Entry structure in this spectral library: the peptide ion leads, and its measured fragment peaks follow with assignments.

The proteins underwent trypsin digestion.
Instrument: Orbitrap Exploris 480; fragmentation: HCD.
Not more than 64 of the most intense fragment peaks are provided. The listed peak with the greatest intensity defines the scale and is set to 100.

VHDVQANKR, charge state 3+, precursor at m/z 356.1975
```
- (713.384,7)
- (641.810,6)
- (616.350,6) [y5]
- (612.350,6)
- (599.327,6) [y5-NH3]
- (576.320,6)
- (556.249,7)
- (551.262,6)
- (520.273,5)
- (488.293,10) [y4]
- (484.257,11) [y8(2+)]
- (466.252,17)
- (454.306,7)
- (454.240,7)
- (417.257,10) [y3]
- (416.262,7)
- (415.728,8) [y7(2+)]
- (375.235,6)
- (359.029,38)
- (352.162,10) [b3]
- (347.669,10)
- (341.019,17)
- (337.884,6)
- (326.112,15)
- (323.174,22) [y8(3+)]
- (317.499,9)
- (303.214,10) [y2]
- (300.114,21)
- (299.143,18)
- (298.117,100)
- (288.204,11)
- (287.007,28)
- (286.010,68)
- (285.011,29)
- (272.172,93)
- (268.997,7)
- (267.999,7)
- (262.871,12)
- (260.876,17)
- (253.094,9)
- (244.166,15)
- (242.866,6)
- (242.116,18)
- (237.135,10) [b2]
- (233.630,14)
- (223.014,6)
- (220.589,19)
- (219.095,5)
- (211.145,6)
- (191.237,5)
- (187.108,16)
- (185.076,7)
- (175.119,44) [y1]
- (166.061,9)
- (158.093,9) [y1-NH3]
- (147.113,17)
- (143.118,6)
- (136.076,24)
- (130.086,7)
- (129.102,38)
- (120.621,6)
- (115.087,6)
- (112.087,14) [imm. R-NH3]
- (110.071,65) [imm. H]
```
How sure: 99%